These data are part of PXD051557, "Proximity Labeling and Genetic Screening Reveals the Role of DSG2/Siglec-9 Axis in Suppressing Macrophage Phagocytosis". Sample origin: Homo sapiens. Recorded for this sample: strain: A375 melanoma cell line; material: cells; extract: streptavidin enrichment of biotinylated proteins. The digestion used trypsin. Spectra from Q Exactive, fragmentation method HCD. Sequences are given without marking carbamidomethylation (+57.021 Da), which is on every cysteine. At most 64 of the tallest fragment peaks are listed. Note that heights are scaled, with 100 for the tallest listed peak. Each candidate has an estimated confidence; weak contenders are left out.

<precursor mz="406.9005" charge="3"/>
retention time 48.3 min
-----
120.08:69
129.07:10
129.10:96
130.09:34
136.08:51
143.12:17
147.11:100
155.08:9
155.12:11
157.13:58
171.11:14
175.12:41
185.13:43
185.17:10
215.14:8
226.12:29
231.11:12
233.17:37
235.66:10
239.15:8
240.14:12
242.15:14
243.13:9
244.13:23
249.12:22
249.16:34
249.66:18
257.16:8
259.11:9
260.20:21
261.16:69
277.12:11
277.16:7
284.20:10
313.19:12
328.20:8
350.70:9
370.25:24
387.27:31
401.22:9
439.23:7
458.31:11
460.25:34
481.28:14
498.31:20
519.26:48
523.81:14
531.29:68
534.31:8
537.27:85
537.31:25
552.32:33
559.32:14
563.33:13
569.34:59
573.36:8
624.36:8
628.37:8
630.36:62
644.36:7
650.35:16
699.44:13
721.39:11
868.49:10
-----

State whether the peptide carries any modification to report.
No, there is none to report.

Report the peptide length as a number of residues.
10 residues long.

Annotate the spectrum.
mz,ion
147.11,y1
261.16,y2
537.27,y4
650.35,y5
721.39,y6
257.16,b2
370.25,b3
498.31,b4
249.66,b4(2+)
569.34,b5
129.10,y1-18
130.09,y1-17
244.13,y2-17
519.26,y4-18
239.15,b2-18
240.14,b2-17
481.28,b4-17
552.32,b5-17
157.13,int(AI-28)
185.13,int(AI)
215.14,int(IE-28)
242.15,int(QL)
243.13,int(IE)
249.12,int(EF-28)
259.11,int(EF-18)
277.12,int(EF)
313.19,int(LQA)
120.08,immonium F

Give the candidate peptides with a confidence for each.
KQLQAIEFNK (very high)

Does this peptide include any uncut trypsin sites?
missed=1; after K1.

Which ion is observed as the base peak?
Peak at m/z 147.11, assigned y1: the last residue (K), charge 1+.

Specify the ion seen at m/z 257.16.
Assignment for m/z 257.16: b2, i.e. the first 2 residues (KQ), charge 1+.